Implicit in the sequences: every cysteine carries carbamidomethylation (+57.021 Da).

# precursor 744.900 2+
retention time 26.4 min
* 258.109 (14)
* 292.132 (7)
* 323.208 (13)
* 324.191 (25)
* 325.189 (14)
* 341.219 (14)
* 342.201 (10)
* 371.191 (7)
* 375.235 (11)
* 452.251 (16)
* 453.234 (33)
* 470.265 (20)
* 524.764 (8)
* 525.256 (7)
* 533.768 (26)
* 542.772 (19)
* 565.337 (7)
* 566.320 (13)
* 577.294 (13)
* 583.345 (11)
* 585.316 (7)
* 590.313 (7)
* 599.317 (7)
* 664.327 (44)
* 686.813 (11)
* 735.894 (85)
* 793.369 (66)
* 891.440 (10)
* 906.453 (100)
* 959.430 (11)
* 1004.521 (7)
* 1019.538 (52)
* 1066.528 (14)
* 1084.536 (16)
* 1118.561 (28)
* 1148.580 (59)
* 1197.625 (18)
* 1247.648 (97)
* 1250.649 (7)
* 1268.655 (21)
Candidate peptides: {"QIVEILESSDVTR": "firm, 99%"}
Modified residues: none
Chemical formula: C63H109N17O24
Theoretical neutral mass: 1487.7831 Da
Bond coverage: 8 of 12
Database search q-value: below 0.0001
Observed mass: 1487.785 Da
Residues the ladder does not order: Q1-I2, S9-D10, V11-R13
Peak identities:
323.208,b3-H2O
324.191,b3-NH3
341.219,b3
342.201,internal IVE
375.235,y3
452.251,b4-H2O
453.234,b4-NH3
470.265,b4
565.337,b5-H2O
566.320,b5-NH3
577.294,y5
583.345,b5
664.327,y6
735.894,prec-H2O 2+
793.369,y7
906.453,y8
1019.538,y9
1148.580,y10
1247.648,y11

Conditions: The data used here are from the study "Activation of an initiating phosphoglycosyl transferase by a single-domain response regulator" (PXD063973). The sample material stems from Myxococcus xanthus DK 1622. The protease used was trypsin. Instrument used: Orbitrap Exploris 480. Fragmentation used: HCD.